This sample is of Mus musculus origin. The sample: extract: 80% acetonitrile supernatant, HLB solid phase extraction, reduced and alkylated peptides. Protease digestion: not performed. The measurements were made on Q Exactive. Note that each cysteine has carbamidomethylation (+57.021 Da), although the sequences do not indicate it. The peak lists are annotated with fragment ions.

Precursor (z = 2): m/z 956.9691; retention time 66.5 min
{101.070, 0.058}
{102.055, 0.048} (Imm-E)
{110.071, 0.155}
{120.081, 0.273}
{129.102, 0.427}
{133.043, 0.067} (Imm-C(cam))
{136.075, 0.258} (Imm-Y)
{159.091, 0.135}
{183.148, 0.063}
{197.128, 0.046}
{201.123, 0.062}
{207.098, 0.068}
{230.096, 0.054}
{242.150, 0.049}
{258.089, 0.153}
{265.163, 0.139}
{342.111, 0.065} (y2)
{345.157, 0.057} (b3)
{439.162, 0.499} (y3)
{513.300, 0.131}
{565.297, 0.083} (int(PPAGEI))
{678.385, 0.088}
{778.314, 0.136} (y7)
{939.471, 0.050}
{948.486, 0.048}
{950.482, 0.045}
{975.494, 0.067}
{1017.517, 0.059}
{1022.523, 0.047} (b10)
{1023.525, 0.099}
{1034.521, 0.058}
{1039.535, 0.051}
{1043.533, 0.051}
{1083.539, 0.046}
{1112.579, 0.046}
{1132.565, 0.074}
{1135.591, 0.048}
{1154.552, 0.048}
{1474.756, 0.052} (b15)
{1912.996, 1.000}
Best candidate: LACLPPAGEILPNGAPCY
Estimated confidence: highly likely, 90%
Other possibilities: none
Chemical formula: C85H133N21O25S2 | Theoretical neutral mass: 1911.9223 Da | Error: +0.7 ppm | Bond coverage: 5 of 17 | Order not fixed by the main ion series: L1-C3, L4-I10, P12-A15, C17-Y18